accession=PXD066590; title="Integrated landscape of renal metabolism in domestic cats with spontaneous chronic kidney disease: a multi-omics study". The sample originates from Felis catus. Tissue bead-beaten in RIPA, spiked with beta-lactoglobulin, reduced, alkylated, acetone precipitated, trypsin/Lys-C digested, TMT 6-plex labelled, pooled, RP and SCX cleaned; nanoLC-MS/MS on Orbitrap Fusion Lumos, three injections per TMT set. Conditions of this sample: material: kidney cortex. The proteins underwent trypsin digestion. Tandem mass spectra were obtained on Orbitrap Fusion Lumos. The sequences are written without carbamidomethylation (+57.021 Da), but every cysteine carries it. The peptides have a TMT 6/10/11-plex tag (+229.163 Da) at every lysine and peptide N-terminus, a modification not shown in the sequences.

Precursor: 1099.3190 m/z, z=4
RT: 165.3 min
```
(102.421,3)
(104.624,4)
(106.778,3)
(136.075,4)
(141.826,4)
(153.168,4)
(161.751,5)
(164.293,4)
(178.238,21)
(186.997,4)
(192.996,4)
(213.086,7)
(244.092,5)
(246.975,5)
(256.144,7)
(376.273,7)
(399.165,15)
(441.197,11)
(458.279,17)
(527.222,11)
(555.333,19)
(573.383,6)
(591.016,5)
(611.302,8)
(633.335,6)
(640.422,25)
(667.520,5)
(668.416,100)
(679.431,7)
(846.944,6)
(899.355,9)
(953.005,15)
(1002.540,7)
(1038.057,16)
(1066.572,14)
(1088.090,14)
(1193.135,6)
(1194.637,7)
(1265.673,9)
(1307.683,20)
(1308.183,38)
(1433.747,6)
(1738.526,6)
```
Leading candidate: VEPIPWDQAEGDLTPDEVVAVVNQGLQEGERDFGVK
Confidence: 90%
Competing matches: -
Precursor error: -0.3 ppm | Bonds covered: 13 of 35 | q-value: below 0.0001 | Organism: Felis catus | Measured neutral mass: 4393.247 Da | Stretches of unproven order: V1-E2, P5-D7, E10-T14, P15-V19, V22-Q27, E28-D32, F33-V35
Annotated peaks: {"y_1": 376.273, "y_4": 679.431, "y_9^2": 633.335, "y_15^2": 953.005, "y_16^2": 1002.540, "y_17^2": 1038.057, "y_22^2": 1307.683, "b_2": 458.279, "b_3": 555.333, "b_4": 668.416, "b_7": 1066.572, "b_8": 1194.637, "b_9": 1265.673, "y_20-17^2": 1193.135, "a_4": 640.422, "internal PD": 213.086, "internal DQ": 244.092, "internal PWD": 399.165, "internal PDEV": 441.197, "internal PWDQ": 527.222, "internal PDEVVA": 611.302, "y_22^2 M+1": 1308.183}